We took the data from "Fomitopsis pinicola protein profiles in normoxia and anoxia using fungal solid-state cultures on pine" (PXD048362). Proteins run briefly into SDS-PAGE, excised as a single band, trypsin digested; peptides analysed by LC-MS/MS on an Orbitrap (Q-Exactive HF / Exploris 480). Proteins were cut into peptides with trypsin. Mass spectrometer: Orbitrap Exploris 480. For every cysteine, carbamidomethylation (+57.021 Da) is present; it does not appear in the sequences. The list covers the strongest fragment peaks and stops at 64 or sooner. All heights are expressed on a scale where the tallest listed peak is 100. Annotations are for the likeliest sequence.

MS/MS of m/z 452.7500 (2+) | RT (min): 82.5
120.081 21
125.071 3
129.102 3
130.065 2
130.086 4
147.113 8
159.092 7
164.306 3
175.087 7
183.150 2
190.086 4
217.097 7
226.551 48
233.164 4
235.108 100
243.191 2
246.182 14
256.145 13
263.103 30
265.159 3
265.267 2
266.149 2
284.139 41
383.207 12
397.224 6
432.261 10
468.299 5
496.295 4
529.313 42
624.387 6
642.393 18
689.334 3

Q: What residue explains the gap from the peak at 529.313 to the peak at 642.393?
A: A residue mass of 113.084, that of leucine or isoleucine (L/I), matches the observed gap of 113.080.

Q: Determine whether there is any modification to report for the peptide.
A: Modifications to report: none.

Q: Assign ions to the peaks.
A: 147.113 is y1 +K | 246.182 is y2 +V | 432.261 is y3 +W | 529.313 is y4 +P | 265.159 is y4²⁺ | 642.393 is y5 +L | 263.103 is b2 +DF | 129.102 is y1-H2O | 130.086 is y1-NH3 | 235.108 is a2 | 256.145 is int. PW-CO | 284.139 is int. PW | 383.207 is int. PWV | 397.224 is int. LPW | 496.295 is int. LPWV | 120.081 is imm. F | 159.092 is imm. W

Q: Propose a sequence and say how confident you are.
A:
#1 DFLPWVK [0.99]

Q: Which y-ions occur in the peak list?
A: y1, y2, y3, y4 and y5.

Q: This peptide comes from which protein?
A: serine--tRNA ligase (DAEQUDRAFT_759986, A0A165LF00, Daedalea quercina), residues 435 to 441 (other genes whose proteins hold it: 1).